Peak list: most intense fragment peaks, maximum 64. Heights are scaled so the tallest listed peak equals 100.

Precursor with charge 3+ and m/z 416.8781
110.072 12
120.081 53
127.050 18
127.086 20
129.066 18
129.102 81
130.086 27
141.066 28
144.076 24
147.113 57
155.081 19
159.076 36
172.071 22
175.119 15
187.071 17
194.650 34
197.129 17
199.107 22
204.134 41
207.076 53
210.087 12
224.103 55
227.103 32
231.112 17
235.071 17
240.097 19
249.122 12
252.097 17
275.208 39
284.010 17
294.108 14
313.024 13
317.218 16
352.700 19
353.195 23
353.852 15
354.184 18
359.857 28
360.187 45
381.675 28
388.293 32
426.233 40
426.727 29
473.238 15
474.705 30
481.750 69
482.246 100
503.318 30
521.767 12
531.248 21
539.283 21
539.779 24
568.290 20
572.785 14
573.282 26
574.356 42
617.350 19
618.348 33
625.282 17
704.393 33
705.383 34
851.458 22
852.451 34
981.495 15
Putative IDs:
  NGPEFSNDIKK	confident
PTMs: none
Molecular formula: C54H85N15O19
Theoretical neutral mass: 1247.6146 Da
Cleavages seen: 7 of 10
Organism: Homo sapiens
Measured neutral mass: 1247.612 Da
Order taken from the database: N1-G2, P3-E4, S6-N7
Marked peaks: 120.081 -> Imm-F; 129.102 -> y1-H2O; 130.086 -> y1-NH3; 144.076 -> a2; 147.113 -> y1; 172.071 -> b2; 194.650 -> y3++; 252.097 -> b3-NH3; 275.208 -> y2; 352.700 -> y6++; 359.857 -> y9+++; 388.293 -> y3; 426.233 -> y7++; 481.750 -> y8-H2O++; 482.246 -> y8-NH3++; 503.318 -> y4; 539.283 -> y9++; 539.779 -> y9++ iso1; 704.393 -> y6; 851.458 -> y7

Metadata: The biological material was derived from Homo sapiens. The enzyme used for digestion was trypsin. Spectra were acquired by HCD fragmentation.